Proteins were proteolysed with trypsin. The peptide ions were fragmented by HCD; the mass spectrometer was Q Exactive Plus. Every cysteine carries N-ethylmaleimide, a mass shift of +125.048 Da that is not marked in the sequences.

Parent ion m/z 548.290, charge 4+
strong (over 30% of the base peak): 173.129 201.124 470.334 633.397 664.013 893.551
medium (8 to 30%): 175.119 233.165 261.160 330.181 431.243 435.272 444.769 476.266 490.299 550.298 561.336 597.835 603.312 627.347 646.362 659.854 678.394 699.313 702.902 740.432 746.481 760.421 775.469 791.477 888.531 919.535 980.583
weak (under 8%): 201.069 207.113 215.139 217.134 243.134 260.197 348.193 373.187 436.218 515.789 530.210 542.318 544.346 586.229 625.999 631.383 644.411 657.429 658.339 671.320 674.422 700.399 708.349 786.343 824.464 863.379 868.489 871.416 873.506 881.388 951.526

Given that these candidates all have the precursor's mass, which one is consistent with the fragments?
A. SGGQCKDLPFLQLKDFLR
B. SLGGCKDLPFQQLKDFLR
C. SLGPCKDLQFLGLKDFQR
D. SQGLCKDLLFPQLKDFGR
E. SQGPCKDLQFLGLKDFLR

The answer is B. Series b and y, matched ions: 6 for A, 17 for B, 3 for C, 1 for D and 5 for E.

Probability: 0.99
Marked peaks: a2 (173.129), y1 (175.119), b2 (201.124), int FL-28 (233.165), int FL (261.160), int PFQ (373.187), y10^3 (431.243), y3 (435.272), y8-17^2 (515.789), y4 (550.298), y9^2 (597.835), y14^3 (625.999), y10^2 (646.362), y16^3 (664.013), b6 (671.320), y5 (678.394), y11^2 (702.902), y12^2 (760.421), b7 (786.343), y6 (791.477), y13^2 (824.464), y7 (919.535)
Probable co-eluting peptide: LSFLYPLLK, charge 2, m/z 547.34; its peaks: y2 (260.197), b3 (348.193), y4 (470.334), y5 (633.397), y6 (746.481), y7 (893.551), y8 (980.583)